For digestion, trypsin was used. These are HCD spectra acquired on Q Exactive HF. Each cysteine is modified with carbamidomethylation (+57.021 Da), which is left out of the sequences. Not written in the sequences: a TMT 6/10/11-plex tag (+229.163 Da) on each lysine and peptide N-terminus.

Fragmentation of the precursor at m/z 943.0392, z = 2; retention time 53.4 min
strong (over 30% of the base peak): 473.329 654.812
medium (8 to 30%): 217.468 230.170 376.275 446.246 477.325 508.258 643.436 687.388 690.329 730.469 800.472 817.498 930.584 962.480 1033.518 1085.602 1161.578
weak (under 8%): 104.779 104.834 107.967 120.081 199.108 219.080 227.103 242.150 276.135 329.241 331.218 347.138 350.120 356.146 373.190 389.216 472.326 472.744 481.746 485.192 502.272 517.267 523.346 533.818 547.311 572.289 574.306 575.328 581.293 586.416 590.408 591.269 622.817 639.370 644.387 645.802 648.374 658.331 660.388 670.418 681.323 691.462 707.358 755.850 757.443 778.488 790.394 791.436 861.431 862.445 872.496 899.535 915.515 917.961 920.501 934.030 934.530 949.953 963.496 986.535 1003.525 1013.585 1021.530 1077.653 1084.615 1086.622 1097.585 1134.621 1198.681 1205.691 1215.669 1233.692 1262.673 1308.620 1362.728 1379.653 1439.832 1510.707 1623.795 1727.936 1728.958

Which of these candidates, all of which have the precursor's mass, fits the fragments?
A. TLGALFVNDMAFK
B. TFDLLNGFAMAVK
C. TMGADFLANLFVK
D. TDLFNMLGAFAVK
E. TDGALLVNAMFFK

Answer: E

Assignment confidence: 99%
Peak annotations:
120.081	immonium F
230.170	tag ion
242.150	int. GAL
331.218	b1
376.275	y1
446.246	b2
523.346	y2
574.306	b4
670.418	y3
687.388	b5
800.472	b6
872.496	y5
899.535	b7
934.030	prec-H2O++
934.530	prec-NH3++
986.535	y6
1013.585	b8
1084.615	b9
1085.602	y7
1198.681	y8
1215.669	b10
1362.728	b11
1439.832	y11